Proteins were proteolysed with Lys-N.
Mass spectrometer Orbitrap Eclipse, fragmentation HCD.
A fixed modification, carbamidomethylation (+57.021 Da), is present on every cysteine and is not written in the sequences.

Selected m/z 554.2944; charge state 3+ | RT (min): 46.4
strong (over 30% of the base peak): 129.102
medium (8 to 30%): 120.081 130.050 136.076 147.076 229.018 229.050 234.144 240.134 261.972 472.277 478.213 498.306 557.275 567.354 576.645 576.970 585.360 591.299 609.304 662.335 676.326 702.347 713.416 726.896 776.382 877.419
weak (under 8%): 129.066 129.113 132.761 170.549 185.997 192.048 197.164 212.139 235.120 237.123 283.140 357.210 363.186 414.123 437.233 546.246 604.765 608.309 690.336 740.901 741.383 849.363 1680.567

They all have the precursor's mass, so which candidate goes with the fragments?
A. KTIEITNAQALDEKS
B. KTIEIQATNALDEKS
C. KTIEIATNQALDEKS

B, that is, KTIEIQATNALDEKS.

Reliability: near certain
Peak assignments:
mz,ion
212.14,b2-H2O
234.14,y2
357.21,b6++
363.19,y3
472.28,b4
478.21,y4
567.35,b5-H2O
585.36,b5
591.30,y5
662.34,y6
713.42,b6
776.38,y7
877.42,y8